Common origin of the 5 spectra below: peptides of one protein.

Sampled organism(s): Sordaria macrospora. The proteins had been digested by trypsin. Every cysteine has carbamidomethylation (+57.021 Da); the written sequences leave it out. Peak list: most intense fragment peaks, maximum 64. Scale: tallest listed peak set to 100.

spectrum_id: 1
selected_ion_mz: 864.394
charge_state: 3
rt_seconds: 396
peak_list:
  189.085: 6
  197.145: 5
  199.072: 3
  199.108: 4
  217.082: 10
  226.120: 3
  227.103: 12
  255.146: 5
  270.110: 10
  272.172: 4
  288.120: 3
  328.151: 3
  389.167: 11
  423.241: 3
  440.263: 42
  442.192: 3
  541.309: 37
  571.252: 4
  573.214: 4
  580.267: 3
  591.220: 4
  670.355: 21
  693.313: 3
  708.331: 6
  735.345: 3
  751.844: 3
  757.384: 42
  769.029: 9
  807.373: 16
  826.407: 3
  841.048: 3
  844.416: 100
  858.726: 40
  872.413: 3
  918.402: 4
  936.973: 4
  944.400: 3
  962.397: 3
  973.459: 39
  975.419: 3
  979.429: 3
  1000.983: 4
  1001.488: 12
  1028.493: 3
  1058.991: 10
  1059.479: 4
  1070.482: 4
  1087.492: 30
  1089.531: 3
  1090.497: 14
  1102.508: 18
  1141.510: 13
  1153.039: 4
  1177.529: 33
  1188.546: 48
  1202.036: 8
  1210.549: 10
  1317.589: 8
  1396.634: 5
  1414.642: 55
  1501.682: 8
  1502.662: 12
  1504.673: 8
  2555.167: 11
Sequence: ATDTSDEKNKSPETNESSETPAPR
How sure: very strong, 99%
Other contenders: none
Assignments: 272.17 y2 | 440.26 y4 | 541.31 y5 | 670.36 y6 | 757.38 y7 | 844.42 y8 | 973.46 y9 | 1087.49 y10 | 1188.55 y11 | 1317.59 y12 | 1414.64 y13 | 1501.68 y14 | 872.41 y16++ | 1000.98 y18++ | 288.12 b3 | 389.17 b4 | 591.22 b6 | 962.40 b9 | 1090.50 b10 | 1177.53 b11 | 1504.67 b14 | 255.15 y2-NH3 | 423.24 y4-NH3 | 826.41 y8-H2O | 1070.48 y10-NH3 | 1396.63 y13-H2O | 270.11 b3-H2O | 573.21 b6-H2O | 944.40 b9-H2O | 580.27 b11-H2O++ | 693.31 b13-H2O++ | 858.73 precursor-NH3+++ | 199.07 TD-H2O internal | 199.11 TP internal | 217.08 TD internal | 227.10 PE internal | 328.15 PET internal | 442.19 PETN internal

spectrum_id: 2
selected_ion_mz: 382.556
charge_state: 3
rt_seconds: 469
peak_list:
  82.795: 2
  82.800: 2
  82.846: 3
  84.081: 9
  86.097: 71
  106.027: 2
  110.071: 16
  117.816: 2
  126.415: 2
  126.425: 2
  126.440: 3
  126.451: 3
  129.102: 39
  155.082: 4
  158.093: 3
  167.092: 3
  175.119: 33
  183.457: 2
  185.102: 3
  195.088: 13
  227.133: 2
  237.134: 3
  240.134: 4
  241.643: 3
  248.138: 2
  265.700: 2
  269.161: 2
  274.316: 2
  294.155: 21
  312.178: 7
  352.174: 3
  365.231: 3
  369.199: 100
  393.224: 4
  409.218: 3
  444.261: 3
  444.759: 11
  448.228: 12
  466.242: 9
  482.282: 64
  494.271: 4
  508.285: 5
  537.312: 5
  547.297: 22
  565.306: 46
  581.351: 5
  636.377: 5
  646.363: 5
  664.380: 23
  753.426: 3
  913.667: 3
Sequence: VGHVTAVIGHR
How sure: very strong, 99%
Other contenders: none
Assignments: 175.12 y1 | 312.18 y2 | 369.20 y3 | 185.10 y3++ | 482.28 y4 | 241.64 y4++ | 581.35 y5 | 294.16 b3 | 393.22 b4 | 494.27 b5 | 565.31 b6 | 664.38 b7 | 158.09 y1-NH3 | 352.17 y3-NH3 | 547.30 b6-H2O | 646.36 b7-H2O | 129.10 a2 | 365.23 a4 | 537.31 a6 | 636.38 a7 | 167.09 GH-CO internal | 195.09 GH internal | 237.13 HV internal | 409.22 HVTA internal | 86.10 immonium L/I | 110.07 immonium H

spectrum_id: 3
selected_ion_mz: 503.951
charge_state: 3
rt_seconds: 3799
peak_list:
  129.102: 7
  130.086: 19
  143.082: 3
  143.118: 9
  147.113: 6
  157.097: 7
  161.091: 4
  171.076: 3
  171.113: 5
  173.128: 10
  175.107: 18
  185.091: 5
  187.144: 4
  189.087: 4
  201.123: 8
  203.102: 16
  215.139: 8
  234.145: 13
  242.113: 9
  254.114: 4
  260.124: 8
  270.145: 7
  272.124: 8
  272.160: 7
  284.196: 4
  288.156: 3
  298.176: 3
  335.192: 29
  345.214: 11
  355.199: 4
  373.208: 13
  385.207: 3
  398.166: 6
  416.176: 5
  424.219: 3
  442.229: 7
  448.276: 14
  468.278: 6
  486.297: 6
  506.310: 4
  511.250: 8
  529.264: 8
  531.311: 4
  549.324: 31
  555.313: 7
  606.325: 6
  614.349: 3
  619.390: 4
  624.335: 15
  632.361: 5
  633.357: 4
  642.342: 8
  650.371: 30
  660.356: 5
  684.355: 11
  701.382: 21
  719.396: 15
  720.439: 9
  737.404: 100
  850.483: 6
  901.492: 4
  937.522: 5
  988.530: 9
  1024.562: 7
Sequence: TTGILSSISTTLTSK
How sure: very strong, 99%
Other contenders: none
Assignments: 147.11 y1 | 234.15 y2 | 335.19 y3 | 448.28 y4 | 549.32 y5 | 650.37 y6 | 737.40 y7 | 850.48 y8 | 937.52 y9 | 203.10 b2 | 260.12 b3 | 373.21 b4 | 486.30 b5 | 660.36 b7 | 129.10 y1-H2O | 130.09 y1-NH3 | 531.31 y5-H2O | 632.36 y6-H2O | 719.40 y7-H2O | 185.09 b2-H2O | 242.11 b3-H2O | 355.20 b4-H2O | 468.28 b5-H2O | 555.31 b6-H2O | 642.34 b7-H2O | 175.11 a2 | 345.21 a4 | 143.12 GI-CO internal | 161.09 ST-CO internal | 171.08 ST-H2O internal | 171.11 GI internal | 173.13 LS-CO internal | 187.14 TL-CO internal | 189.09 ST internal | 201.12 LS internal | 215.14 TL internal | 270.15 LSS-H2O internal | 272.16 TGI internal | 284.20 GIL internal | 288.16 LSS internal

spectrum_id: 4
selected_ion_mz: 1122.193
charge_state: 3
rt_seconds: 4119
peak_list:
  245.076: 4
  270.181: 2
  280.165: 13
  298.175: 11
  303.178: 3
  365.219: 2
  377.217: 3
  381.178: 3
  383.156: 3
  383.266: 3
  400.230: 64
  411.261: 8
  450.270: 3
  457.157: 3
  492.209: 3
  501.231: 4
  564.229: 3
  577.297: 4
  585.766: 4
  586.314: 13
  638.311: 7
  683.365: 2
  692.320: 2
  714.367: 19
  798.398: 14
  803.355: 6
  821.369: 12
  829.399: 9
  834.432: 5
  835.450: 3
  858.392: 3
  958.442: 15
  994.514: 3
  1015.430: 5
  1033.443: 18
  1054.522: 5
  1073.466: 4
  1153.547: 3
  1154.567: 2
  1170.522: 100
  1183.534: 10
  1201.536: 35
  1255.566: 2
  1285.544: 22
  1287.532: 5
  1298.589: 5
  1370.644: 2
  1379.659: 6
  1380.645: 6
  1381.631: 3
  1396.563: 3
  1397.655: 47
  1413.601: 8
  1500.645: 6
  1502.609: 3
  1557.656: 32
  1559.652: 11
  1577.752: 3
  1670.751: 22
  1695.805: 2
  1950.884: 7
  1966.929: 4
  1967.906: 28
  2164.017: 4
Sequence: EDVGYKEPDPAPVPTVLGSQDPDEDQWPGAR
How sure: very strong, 99%
Other contenders: none
Assignments: 303.18 y3 | 400.23 y4 | 586.31 y5 | 714.37 y6 | 829.40 y7 | 958.44 y8 | 1073.47 y9 | 1170.52 y10 | 585.77 y10++ | 1285.54 y11 | 1413.60 y12 | 1500.65 y13 | 1557.66 y14 | 1670.75 y15 | 1967.91 y18 | 2164.02 y20 | 245.08 b2 | 564.23 b5 | 692.32 b6 | 821.37 b7 | 1033.44 b9 | 1201.54 b11 | 1298.59 b12 | 1397.66 b13 | 1396.56 y12-NH3 | 1950.88 y18-NH3 | 383.16 b4-H2O | 803.36 b7-H2O | 1015.43 b9-H2O | 1183.53 b11-H2O | 1379.66 b13-H2O | 1380.65 b13-NH3 | 1577.75 b15-H2O | 1381.63 b26-NH3++ | 270.18 VLG internal | 280.17 VPT-H2O internal | 298.18 VPT internal | 365.22 PAPV internal | 381.18 PDPA internal | 411.26 PTVL internal | 457.16 DPDE internal | 577.30 PDPAPV internal

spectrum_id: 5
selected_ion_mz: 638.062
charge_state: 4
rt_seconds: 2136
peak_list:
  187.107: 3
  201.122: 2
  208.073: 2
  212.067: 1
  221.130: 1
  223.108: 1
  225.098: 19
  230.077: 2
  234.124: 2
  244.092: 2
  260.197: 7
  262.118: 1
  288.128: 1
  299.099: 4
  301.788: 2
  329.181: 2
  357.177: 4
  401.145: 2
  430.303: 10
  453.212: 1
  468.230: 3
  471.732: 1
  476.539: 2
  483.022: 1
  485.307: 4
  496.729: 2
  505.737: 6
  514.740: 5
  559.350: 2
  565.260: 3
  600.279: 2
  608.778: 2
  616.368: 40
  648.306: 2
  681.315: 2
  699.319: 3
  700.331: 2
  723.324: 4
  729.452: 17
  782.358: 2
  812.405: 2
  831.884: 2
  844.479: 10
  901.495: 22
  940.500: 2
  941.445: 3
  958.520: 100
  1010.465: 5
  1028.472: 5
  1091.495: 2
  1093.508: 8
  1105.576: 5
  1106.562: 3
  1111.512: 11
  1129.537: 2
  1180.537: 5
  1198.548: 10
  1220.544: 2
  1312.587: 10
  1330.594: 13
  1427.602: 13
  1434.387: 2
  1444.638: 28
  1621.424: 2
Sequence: SHSRPTTSSSTSNNFGGDIGEGLIK
How sure: very strong, 99%
Other contenders: none
Assignments: 260.20 y2 | 430.30 y4 | 559.35 y5 | 616.37 y6 | 729.45 y7 | 844.48 y8 | 901.50 y9 | 958.52 y10 | 1105.58 y11 | 225.10 b2 | 468.23 b4 | 941.45 b9 | 1028.47 b10 | 514.74 b10++ | 1129.54 b11 | 565.26 b11++ | 608.78 b12++ | 1330.59 b13 | 1444.64 b14 | 940.50 y10-H2O | 1010.47 b10-H2O | 505.74 b10-H2O++ | 1111.51 b11-H2O | 1198.55 b12-H2O | 1312.59 b13-H2O | 1427.60 b14-NH3 | 230.08 GGD internal | 234.12 NF-CO internal | 244.09 GEG internal | 262.12 NF internal | 357.18 IGEG internal

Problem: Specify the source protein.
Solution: Uncharacterized protein (SMACR_03236, A0A8S9A1E8).

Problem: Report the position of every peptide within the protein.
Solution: TTGILSSISTTLTSK (11-25), ATDTSDEKNKSPETNESSETPAPR (103-126), VGHVTAVIGHR (127-137), SHSRPTTSSSTSNNFGGDIGEGLIK (211-235), EDVGYKEPDPAPVPTVLGSQDPDEDQWPGAR (379-409).

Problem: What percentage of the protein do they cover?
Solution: 106 out of 542 residues (20%).